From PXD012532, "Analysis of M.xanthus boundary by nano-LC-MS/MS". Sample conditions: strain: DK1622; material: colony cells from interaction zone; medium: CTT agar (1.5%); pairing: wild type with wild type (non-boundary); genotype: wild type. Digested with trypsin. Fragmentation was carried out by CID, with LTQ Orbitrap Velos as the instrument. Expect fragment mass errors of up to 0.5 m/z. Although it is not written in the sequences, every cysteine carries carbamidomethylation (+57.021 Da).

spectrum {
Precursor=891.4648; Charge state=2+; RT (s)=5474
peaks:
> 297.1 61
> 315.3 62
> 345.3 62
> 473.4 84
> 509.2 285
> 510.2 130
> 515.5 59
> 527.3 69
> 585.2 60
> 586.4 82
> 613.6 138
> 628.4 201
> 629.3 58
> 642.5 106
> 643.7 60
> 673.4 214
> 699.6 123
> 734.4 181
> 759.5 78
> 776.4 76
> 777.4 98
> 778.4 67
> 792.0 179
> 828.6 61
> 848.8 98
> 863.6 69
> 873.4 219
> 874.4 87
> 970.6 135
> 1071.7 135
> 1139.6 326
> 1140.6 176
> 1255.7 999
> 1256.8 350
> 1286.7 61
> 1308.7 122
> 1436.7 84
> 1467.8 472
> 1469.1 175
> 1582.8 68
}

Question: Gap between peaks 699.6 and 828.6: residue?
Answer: A difference of 129.0 is observed; it matches glutamate (E), residue mass 129.0.

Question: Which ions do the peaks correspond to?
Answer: 297.1 b3-H2O; 315.3 b3; 509.2 b5-H2O; 515.5 y5; 586.4 y6; 628.4 y13^2+; 699.6 y7; 734.4 y15^2+; 792.0 y16^2+; 828.6 y8; 970.6 y10; 1071.7 y11; 1255.7 y13; 1256.8 y13 13C; 1467.8 y15; 1582.8 y16

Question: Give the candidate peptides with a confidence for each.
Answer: QADPDPSTAAELAALLAK 99%

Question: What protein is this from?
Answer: Phosphoglucomutase/phosphomannomutase (MXAN_5717, Q1D0G8), residues 15 to 32.

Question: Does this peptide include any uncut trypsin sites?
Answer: None were missed.